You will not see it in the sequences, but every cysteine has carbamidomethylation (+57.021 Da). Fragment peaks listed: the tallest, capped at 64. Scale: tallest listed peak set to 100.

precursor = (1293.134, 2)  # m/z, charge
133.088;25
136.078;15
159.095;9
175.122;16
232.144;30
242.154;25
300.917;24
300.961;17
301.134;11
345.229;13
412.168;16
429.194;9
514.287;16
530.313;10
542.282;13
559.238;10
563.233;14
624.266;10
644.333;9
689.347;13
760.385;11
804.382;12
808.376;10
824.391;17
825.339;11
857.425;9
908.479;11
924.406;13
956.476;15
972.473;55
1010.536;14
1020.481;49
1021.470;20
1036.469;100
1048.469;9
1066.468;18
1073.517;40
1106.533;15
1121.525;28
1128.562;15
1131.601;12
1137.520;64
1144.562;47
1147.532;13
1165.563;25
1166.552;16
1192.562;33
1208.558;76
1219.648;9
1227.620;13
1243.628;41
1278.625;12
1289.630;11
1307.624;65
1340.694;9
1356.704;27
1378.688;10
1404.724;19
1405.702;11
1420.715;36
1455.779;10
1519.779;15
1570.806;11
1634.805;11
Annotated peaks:
- 175.122: y1
- 232.144: y2
- 345.229: y3
- 530.313: y5
- 824.391: y7
- 1036.469: y9
- 1137.520: y10
- 1208.558: y11
- 1307.624: y12
- 1420.715: y13
- 1519.779: y14
- 760.385: y14(2+)
- 1634.805: y15
- 242.154: b2
- 542.282: b5
- 689.347: b6
- 804.382: b7
- 1066.468: b9
- 1165.563: b10
- 1278.625: b11
- 972.473: y9-CH4SO
- 1073.517: y10-CH4SO
- 1144.562: y11-CH4SO
- 1243.628: y12-CH4SO
- 1289.630: y12-H2O
- 1455.779: y14-CH4SO
- 1570.806: y15-CH4SO
- 1106.533: y19-H2O(2+)
- 1048.469: b9-H2O
- 1147.532: b10-H2O
- 514.287: a5
- 301.134: GGW internal
- 429.194: QGGW internal
- 159.095: imm(W)
Proposed peptides: {"IQGGWFDFDVIVATPDM(+15.99)M(+15.99)GQIGR": "firm, 99%"}
Elemental formula: C115H173N29O35S2
Calculated monoisotopic mass: 2584.2090 Da
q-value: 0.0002
Protein match: Large ribosomal subunit protein uL1 (rplA, A0A1D2KCY2)
Protein positions: 104-126
Neutral mass: 2584.253 Da

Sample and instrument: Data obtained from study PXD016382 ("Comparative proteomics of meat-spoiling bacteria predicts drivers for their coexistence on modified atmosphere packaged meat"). Sample conditions: material: bacterial cells; medium: meat simulation medium; time: exponential growth phase. The peptides come from proteins digested with trypsin. Instrument = Q Exactive HF-X; fragmentation = HCD.